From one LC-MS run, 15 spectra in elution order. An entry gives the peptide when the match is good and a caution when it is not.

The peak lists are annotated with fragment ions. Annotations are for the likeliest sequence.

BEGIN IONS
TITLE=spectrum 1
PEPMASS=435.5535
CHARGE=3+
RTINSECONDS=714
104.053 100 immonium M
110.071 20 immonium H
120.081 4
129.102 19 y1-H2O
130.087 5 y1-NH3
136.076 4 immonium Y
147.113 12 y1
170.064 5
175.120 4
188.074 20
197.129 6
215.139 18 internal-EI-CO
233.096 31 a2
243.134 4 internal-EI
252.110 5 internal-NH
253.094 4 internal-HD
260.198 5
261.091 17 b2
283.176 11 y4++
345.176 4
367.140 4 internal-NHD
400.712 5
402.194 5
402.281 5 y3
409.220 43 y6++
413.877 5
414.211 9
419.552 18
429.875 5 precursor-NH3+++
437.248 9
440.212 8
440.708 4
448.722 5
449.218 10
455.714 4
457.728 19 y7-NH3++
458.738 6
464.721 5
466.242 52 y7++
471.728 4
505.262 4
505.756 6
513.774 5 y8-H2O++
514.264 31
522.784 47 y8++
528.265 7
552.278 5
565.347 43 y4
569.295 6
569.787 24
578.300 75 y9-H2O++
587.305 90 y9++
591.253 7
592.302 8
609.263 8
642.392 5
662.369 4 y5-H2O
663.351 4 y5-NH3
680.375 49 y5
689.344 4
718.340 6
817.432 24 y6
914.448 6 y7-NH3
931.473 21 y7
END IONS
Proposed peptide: MEINHDYRVK (confidence 0.99)
Monoisotopic mass: 1303.6343 Da | Bond coverage: 8 of 9

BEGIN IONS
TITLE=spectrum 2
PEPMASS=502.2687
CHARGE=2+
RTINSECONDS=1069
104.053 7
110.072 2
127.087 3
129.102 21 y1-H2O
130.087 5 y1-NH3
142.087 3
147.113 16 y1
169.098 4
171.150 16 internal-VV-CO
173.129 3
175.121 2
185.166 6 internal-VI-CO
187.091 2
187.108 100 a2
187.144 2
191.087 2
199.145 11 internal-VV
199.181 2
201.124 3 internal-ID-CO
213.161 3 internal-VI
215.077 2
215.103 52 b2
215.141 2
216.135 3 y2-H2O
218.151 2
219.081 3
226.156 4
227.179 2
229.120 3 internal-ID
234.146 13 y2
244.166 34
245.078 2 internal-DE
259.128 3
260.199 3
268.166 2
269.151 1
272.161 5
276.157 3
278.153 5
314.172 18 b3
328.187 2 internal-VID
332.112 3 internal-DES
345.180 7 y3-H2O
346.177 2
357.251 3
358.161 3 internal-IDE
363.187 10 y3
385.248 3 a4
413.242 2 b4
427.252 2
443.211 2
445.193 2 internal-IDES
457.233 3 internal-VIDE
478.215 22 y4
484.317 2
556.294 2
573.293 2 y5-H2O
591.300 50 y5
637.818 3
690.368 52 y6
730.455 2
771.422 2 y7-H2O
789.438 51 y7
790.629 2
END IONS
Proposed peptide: DVVVIDESK (confidence 0.99)
Monoisotopic mass: 1002.5233 Da | Bond coverage: 7 of 8

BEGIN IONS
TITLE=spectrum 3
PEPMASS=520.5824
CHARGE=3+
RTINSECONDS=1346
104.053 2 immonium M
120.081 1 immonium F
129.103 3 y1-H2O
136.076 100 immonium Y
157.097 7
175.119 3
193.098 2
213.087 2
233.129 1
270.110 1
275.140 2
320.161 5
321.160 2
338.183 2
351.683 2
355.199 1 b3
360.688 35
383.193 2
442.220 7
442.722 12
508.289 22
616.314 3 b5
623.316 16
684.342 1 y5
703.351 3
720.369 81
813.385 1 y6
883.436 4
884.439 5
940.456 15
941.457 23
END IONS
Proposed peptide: KPENFMEYMDKK (confidence 0.90)
Monoisotopic mass: 1558.7160 Da | Bond coverage: 4 of 11
Probably mixed in: VGYPDGLYR (2+), giving b2 (157.097); y1 (175.119); b3 (320.161); y2 (338.183); y4 (508.289); y5 (623.316); y6 (720.369); y7 (883.436); y8 (940.456)

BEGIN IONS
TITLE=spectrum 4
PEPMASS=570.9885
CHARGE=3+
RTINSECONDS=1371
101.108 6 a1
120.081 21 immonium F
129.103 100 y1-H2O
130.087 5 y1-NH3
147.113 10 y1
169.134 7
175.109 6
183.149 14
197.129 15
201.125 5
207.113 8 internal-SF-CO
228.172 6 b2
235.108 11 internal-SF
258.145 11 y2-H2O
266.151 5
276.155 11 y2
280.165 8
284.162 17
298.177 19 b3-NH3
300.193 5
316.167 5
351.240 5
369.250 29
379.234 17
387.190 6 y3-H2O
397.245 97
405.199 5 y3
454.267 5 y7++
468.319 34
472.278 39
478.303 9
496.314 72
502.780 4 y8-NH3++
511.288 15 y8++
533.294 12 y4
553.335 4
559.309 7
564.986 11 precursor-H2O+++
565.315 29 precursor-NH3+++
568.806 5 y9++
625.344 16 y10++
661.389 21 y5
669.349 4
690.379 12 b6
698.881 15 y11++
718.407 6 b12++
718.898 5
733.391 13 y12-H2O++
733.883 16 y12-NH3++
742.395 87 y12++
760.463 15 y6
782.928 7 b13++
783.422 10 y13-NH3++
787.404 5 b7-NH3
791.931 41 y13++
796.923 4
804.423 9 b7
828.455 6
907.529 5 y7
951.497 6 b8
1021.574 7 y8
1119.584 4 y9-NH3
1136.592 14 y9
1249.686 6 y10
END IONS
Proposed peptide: KVSFIDNFVKKEEK (confidence 0.99)
Monoisotopic mass: 1709.9352 Da | Bond coverage: 13 of 13

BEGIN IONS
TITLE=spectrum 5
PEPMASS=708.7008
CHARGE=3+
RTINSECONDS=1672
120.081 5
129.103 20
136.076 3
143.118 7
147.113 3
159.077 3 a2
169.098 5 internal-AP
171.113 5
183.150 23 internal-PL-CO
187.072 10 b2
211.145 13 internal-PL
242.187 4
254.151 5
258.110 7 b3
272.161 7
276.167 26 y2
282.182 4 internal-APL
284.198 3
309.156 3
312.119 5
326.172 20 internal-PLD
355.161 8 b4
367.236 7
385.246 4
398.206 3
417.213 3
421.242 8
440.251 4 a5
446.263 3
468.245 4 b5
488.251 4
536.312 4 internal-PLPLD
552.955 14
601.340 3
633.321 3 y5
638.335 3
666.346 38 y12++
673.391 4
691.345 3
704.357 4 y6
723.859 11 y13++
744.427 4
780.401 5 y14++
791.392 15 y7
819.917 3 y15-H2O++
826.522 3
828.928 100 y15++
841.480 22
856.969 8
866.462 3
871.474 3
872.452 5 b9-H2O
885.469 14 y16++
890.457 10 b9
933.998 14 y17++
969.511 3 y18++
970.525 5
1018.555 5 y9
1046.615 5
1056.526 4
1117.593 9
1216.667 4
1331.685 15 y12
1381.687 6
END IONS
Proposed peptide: ADAPLPLDPSEKVSAEIDTR (confidence 0.99)
Monoisotopic mass: 2123.0746 Da | Bond coverage: 13 of 19

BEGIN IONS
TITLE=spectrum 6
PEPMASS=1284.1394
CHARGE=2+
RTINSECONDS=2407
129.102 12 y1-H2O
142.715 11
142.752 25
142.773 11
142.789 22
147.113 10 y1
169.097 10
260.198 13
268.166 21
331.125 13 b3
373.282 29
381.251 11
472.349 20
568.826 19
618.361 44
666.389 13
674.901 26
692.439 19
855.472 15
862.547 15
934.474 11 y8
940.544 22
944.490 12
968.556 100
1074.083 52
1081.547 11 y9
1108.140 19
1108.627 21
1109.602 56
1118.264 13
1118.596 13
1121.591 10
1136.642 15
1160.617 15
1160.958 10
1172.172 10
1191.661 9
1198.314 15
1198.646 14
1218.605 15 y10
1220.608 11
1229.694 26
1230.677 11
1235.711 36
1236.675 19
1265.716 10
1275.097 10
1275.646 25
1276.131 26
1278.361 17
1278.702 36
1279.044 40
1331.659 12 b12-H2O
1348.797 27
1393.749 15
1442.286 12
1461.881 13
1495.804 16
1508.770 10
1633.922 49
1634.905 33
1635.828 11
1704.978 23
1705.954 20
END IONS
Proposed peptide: SNELFETLTSNIHFNVTEMGRK (confidence 0.60)
Probably mixed in: AREILSAGGIPAVIIGDAPGIKDKDAMAEEGLGYVLIK (3+), giving y2 (260.198); y3 (373.282); y4 (472.349); y6 (692.439); b9 (855.472); b10 (968.556); b12 (1136.642); y11 (1191.661); b13 (1235.711); b14 (1348.797); y13 (1393.749); b15 (1461.881); y14 (1508.770); b17 (1633.922)

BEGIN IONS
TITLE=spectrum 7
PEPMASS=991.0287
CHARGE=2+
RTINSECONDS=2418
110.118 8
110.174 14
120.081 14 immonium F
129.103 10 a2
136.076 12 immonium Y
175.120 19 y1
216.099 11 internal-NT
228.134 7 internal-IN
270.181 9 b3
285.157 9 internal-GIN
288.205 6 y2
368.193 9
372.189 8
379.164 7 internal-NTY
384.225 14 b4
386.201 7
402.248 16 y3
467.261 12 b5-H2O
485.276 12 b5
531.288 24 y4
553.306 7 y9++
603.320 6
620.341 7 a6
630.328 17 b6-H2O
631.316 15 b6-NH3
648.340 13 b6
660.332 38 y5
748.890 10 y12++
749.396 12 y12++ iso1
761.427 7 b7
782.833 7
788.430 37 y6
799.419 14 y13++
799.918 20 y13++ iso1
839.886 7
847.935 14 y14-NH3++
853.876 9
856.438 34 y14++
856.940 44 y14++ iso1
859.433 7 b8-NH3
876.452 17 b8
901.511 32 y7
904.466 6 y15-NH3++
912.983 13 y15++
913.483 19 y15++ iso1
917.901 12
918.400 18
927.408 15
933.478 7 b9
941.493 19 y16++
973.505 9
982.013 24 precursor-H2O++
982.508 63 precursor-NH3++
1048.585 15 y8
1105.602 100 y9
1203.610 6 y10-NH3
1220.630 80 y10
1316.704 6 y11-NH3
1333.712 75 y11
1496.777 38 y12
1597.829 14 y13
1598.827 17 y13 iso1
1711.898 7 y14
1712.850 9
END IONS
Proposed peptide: VGINTYLDGFLKEENIR (confidence 0.99)
Monoisotopic mass: 1980.0316 Da | Bond coverage: 16 of 16

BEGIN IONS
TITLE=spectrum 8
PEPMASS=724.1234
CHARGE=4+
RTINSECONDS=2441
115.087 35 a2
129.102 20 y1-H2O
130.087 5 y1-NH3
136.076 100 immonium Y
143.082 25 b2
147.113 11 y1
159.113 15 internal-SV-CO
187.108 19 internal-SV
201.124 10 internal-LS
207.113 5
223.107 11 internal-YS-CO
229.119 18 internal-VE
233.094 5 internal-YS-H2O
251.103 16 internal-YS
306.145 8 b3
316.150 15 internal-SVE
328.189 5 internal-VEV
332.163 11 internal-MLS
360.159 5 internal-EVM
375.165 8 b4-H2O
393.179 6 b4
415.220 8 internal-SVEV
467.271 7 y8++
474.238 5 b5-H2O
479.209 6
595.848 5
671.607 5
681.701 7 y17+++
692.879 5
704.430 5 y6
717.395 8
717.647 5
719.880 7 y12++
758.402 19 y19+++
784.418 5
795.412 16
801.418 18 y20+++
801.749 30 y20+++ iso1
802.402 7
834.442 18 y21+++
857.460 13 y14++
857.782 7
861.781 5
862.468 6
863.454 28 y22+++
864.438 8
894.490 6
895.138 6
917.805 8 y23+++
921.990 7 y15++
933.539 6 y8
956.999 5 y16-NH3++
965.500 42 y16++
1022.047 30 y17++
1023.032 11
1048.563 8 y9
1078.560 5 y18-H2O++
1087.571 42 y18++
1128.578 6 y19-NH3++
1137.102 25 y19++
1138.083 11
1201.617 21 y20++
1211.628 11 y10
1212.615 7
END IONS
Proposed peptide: AAYSVEVMLSEFKNIYDTQKETAKK (confidence 0.99)
Monoisotopic mass: 2892.4579 Da | Bond coverage: 16 of 24

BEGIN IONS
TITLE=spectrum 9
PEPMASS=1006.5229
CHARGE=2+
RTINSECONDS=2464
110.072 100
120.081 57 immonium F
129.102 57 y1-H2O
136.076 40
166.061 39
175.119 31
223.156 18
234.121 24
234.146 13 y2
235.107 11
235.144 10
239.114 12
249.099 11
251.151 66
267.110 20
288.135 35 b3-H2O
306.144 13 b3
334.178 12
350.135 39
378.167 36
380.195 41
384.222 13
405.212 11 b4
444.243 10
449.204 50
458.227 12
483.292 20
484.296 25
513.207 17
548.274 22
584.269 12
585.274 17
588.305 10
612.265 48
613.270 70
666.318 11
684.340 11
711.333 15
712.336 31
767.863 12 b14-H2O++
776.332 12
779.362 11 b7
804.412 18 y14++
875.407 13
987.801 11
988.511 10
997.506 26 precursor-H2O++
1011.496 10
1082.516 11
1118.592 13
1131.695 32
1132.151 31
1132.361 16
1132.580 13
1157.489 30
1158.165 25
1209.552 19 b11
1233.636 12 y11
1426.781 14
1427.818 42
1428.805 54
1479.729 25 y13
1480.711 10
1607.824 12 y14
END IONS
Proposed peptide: GTFVKDMDESVIETLISK (confidence 0.45); GTFVKDMDESVIETLLSK (confidence 0.45)

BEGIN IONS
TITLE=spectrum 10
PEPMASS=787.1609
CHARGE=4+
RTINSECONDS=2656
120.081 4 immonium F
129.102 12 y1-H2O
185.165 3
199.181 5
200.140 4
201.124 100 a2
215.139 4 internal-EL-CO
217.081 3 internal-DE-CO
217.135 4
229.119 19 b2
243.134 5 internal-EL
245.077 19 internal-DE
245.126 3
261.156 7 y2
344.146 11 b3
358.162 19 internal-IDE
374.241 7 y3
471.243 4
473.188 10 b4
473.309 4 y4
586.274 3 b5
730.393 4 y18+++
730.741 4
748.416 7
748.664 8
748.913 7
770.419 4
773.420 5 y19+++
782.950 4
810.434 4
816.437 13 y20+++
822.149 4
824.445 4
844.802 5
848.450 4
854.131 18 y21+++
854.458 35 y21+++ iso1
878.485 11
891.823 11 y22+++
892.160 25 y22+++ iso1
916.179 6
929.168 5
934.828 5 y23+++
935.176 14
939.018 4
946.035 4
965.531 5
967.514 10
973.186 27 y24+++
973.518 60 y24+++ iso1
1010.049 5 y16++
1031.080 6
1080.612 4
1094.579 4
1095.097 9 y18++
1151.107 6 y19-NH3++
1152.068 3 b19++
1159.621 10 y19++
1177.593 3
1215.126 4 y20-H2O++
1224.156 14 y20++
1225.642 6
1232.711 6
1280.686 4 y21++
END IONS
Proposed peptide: DIDELIEEGLEKELFREEDEKIVLNK (confidence 0.90)
Monoisotopic mass: 3144.6078 Da | Bond coverage: 12 of 25

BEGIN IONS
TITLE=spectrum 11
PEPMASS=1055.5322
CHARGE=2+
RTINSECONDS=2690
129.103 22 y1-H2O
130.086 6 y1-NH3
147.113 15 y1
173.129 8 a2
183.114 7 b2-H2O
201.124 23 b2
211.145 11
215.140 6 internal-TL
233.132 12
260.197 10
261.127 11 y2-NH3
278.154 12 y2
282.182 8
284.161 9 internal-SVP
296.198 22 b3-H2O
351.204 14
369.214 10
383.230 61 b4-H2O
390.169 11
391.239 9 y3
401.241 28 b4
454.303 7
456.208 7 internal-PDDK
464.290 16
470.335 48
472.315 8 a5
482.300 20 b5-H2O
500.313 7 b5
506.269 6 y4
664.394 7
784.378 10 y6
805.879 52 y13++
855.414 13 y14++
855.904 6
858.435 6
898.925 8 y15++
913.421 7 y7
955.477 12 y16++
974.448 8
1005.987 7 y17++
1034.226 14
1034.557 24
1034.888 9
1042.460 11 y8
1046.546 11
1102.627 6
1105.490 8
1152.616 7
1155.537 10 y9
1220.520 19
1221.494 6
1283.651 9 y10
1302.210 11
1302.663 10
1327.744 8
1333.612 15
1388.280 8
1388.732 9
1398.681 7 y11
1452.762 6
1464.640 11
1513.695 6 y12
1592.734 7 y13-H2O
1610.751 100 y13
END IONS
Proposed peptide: VTLSVPDDKLEEFMDLMK (confidence 0.99)
Monoisotopic mass: 2109.0374 Da | Bond coverage: 16 of 17

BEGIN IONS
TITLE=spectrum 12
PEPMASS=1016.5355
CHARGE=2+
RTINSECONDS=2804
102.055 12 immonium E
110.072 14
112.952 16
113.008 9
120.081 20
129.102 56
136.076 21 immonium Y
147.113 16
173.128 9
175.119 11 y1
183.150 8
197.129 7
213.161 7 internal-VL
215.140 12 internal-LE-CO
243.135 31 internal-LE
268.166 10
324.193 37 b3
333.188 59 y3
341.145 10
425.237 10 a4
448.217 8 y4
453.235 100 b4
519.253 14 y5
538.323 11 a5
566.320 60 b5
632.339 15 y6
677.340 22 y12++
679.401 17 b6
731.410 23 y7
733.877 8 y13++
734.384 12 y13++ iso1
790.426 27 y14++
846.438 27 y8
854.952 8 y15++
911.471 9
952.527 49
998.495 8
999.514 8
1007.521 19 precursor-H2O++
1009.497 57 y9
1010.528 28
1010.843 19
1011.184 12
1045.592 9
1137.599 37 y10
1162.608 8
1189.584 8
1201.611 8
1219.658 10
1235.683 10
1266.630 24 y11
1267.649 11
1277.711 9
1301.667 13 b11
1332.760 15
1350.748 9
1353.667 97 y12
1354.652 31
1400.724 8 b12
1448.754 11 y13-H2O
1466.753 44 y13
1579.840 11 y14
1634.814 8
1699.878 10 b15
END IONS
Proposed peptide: [Gln->pyro-Glu]-QVLEIISEKYDVIADGTR (confidence 0.99)
Monoisotopic mass: 2031.0524 Da | Bond coverage: 14 of 17

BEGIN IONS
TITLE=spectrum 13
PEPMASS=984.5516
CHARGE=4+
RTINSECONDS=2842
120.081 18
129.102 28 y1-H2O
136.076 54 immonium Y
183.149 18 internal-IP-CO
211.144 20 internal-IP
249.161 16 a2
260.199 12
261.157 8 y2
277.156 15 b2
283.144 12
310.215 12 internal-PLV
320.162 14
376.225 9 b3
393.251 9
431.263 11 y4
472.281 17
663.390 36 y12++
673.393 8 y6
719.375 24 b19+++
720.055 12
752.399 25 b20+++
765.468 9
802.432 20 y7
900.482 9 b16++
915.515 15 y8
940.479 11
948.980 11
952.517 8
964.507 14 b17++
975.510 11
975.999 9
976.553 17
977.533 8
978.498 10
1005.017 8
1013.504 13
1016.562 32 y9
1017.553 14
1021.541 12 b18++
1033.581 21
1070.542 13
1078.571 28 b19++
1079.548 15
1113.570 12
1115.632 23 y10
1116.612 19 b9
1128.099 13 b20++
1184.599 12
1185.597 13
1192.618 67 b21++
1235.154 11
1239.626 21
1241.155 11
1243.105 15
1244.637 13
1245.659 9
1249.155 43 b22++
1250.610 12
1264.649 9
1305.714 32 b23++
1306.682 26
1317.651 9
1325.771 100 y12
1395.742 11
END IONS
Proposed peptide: IYVIVDRQEGAKENLAQNNVELIPLVTIEELGLNK (confidence 0.99)
Monoisotopic mass: 3934.1415 Da | Bond coverage: 18 of 34

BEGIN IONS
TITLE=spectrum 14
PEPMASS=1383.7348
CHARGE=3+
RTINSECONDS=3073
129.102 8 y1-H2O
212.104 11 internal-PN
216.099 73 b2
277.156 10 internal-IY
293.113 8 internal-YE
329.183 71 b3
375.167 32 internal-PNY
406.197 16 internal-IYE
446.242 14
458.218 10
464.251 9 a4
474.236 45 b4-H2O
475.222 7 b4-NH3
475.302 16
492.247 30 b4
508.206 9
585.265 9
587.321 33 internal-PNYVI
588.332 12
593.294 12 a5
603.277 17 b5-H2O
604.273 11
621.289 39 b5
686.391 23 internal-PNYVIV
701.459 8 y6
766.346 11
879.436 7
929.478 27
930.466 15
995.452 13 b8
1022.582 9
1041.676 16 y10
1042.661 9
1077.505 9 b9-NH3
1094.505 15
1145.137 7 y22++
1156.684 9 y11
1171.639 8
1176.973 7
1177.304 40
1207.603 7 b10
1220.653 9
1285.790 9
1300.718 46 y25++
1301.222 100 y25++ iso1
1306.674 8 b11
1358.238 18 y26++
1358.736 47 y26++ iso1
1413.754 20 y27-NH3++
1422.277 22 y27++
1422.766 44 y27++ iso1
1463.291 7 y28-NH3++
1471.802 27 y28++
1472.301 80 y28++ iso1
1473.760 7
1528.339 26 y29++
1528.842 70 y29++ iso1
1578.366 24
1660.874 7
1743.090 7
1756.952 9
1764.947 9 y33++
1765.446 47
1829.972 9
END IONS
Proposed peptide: SQIYEPNYVIVQDPTLMDSVDVTSGIKDGGIILINTLK (confidence 0.45); SQIYEPNYVIVQDPTLMDSVDVTSGLKDGGIILINTLK (confidence 0.45)

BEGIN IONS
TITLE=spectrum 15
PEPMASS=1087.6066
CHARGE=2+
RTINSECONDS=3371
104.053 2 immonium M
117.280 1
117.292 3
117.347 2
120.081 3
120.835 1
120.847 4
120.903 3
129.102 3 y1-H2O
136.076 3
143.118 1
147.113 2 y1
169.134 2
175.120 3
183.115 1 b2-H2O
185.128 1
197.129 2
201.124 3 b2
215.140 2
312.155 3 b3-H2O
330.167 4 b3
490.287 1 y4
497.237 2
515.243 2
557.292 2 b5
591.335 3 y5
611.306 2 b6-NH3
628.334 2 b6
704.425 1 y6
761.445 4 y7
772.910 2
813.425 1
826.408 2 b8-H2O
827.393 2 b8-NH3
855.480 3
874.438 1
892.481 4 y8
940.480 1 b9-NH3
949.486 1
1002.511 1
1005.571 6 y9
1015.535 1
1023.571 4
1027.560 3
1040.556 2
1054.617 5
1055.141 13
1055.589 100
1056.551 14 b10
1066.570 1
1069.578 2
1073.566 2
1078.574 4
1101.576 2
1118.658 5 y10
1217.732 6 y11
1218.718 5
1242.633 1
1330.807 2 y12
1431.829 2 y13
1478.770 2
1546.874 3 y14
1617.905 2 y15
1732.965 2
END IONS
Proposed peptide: LSELNADTIVILMGITTLEK (confidence 0.99)
Monoisotopic mass: 2173.1916 Da | Bond coverage: 15 of 19

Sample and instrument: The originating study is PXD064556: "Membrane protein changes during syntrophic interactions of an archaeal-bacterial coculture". Species listed for the study: Nitratidesulfovibrio vulgaris str. Hildenborough and Methanococcus maripaludis S2. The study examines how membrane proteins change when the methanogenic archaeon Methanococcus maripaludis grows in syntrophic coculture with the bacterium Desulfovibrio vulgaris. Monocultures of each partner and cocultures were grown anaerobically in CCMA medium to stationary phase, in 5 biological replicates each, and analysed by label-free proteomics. Conditions of this sample: treatment: monoculture; material: whole cells; medium: CCMA medium, anaerobic, 37 °C; time: stationary phase. Cleaved with trypsin. Precursors were fragmented using HCD; instrument: Orbitrap Exploris 480.